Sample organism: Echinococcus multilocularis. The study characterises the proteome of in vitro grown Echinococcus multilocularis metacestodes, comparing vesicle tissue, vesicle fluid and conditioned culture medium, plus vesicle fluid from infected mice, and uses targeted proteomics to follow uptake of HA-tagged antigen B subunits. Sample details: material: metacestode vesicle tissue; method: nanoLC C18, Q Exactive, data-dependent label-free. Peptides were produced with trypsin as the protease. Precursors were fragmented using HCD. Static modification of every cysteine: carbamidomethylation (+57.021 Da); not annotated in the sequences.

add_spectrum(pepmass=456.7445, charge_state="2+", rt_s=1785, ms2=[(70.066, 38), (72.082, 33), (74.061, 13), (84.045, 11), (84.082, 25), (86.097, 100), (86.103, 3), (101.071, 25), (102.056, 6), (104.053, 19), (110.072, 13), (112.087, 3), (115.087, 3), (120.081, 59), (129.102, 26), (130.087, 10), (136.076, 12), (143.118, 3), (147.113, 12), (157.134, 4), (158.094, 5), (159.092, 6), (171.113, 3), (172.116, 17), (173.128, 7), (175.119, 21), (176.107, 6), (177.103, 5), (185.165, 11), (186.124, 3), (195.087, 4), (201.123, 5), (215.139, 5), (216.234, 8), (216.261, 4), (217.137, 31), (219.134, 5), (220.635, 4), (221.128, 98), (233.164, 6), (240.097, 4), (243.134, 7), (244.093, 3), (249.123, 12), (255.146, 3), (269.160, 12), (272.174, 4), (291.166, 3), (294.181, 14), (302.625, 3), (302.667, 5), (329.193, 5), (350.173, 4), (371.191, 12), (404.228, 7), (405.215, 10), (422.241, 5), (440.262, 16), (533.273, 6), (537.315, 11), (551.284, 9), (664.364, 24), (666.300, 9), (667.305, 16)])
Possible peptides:
  TFLEQFK (prob. 0.99)
PTMs: none | Theoretical neutral mass: 911.4753 Da | Mass error: -0.9 ppm | Source protein: STE20 serine:threonine protein kinase (EmuJ_001193000, A0A068Y0R9) | Position in protein: 690-696
Peak identities: y1 at 147.113 | y2 at 294.181 | y3 at 422.241 | y4 at 551.284 | y5 at 664.364 | b2 at 249.123 | y1-18 at 129.102 | y1-17 at 130.087 | y3-18 at 404.228 | y3-17 at 405.215 | y4-18 at 533.273 | a1 at 74.061 | a2 at 221.128 | LE-28 internal at 215.139 | LE internal at 243.134 | LEQ internal at 371.191 | immonium E-18 at 84.045 | immonium K-17 at 84.082 | immonium L/I at 86.097 | immonium Q at 101.071 | immonium E at 102.056 | immonium F at 120.081